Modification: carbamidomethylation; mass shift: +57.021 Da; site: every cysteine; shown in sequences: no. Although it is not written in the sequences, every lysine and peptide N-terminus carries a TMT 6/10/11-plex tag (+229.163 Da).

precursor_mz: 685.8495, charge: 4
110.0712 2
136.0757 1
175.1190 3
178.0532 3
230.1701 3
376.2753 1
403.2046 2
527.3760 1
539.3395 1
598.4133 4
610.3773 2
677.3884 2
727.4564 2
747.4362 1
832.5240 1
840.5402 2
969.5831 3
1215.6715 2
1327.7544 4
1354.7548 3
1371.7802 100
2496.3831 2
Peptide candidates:
1) AIIAPHAGYTYCGSCAAHAYK: highly likely, 90%
Formula: C117[13C]8H188N30[15N]2O33S2
Monoisotopic mass: 2739.3667 Da
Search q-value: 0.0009
Protein match: Protein MEMO1 (MEMO1, Q9Y316)
Location: 44-64
Taxon: Homo sapiens
Stretches of unproven order: A1-I3, P5-H6, A7-A17
Fragment matches: 110.0712 = immonium H | 136.0757 = immonium Y | 230.1701 = tag ion | 376.2753 = y_1 | 527.3760 = b_3 | 539.3395 = y_2 | 598.4133 = b_4 | 610.3773 = y_3 | 747.4362 = y_4 | 832.5240 = b_6

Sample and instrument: The sample material stems from Homo sapiens. Sample conditions: material: esophageal biopsy; multiplexed: Barrett's esophagus, paired adjacent normal and non-Barrett's control biopsies. Digestion was done with trypsin. What were the spectra measured on? Q Exactive HF-X. Note that fragments of known charge are reported as if singly charged.